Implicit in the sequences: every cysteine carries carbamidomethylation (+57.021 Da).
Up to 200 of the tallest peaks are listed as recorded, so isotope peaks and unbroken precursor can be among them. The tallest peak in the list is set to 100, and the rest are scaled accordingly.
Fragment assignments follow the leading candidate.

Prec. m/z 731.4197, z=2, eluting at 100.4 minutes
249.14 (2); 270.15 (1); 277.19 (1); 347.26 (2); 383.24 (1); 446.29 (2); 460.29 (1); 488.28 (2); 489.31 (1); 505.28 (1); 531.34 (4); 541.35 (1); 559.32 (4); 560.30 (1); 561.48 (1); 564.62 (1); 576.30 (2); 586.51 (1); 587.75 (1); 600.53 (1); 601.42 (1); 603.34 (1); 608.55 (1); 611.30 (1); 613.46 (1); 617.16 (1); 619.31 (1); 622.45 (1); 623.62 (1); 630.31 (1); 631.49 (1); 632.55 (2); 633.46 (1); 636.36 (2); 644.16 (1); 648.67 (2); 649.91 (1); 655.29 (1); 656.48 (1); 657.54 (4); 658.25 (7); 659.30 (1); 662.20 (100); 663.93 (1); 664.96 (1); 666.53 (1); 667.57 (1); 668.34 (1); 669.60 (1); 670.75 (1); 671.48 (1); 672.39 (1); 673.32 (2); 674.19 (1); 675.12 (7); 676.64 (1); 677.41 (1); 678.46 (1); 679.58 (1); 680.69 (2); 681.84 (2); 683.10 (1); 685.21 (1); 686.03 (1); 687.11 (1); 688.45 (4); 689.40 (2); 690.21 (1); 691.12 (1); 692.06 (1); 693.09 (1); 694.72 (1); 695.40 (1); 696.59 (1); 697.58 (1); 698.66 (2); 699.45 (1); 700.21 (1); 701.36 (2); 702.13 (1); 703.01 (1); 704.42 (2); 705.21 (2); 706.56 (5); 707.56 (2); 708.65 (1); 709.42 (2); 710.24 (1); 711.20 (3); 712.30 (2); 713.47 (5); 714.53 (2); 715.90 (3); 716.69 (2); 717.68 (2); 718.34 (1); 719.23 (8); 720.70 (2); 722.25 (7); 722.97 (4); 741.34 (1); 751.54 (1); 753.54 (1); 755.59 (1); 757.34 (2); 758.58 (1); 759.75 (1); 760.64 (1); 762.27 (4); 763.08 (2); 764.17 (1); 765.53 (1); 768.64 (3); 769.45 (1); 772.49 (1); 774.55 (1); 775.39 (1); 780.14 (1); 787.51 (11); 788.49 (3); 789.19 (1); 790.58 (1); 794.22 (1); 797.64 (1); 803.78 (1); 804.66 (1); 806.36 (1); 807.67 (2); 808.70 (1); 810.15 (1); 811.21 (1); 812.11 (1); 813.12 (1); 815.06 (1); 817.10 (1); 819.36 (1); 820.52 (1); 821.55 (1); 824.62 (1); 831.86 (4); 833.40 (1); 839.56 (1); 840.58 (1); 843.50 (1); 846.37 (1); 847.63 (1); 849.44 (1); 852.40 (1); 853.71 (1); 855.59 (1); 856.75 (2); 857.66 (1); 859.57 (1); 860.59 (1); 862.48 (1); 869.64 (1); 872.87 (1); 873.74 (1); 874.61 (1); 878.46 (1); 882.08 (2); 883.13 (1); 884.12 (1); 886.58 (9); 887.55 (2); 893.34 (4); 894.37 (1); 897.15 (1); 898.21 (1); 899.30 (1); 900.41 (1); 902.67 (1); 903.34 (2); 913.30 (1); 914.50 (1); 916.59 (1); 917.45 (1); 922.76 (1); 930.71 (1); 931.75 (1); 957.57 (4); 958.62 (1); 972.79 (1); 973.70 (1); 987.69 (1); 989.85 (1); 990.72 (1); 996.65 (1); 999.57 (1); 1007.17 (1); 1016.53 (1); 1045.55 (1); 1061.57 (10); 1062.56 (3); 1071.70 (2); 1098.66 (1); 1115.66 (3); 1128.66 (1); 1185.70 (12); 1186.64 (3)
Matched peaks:
* 249.14 = a2
* 347.26 = y3
* 446.29 = y4
* 488.28 = b5-NH3
* 658.25 = b7-NH3
* 659.30 = b7-NH3+i
* 688.45 = y6
* 689.40 = y6+i
* 787.51 = y7
* 788.49 = y7+i
* 886.58 = y8
* 887.55 = y8+i
* 903.34 = b9
* 957.57 = y9
* 958.62 = y9+i
* 1115.66 = b11
* 1185.70 = y12
* 1186.64 = y12+i
Leading candidate: LYGGNAVVELVTVK
Estimated probability: 99%
Also possible: n/a
Chemical formula: C67H112N16O20
Theoretical neutral mass: 1460.8239 Da
Mass error: +0.7 ppm
Bonds covered: 8 of 13
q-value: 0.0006
Protein's organism: Homo sapiens
Measured neutral mass: 1460.825 Da
Cleavage: one end was not made by the enzyme
Order taken from the database: L1-Y2, G3-N5, T12-K14

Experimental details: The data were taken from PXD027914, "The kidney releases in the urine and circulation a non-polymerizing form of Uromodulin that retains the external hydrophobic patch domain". This one is from Homo sapiens. Sample details: method: Orbitrap Fusion Lumos, trypsin digest, CID. The protease here was trypsin. Acquired with CID fragmentation. MS2 resolution: low (0.5 m/z tolerance).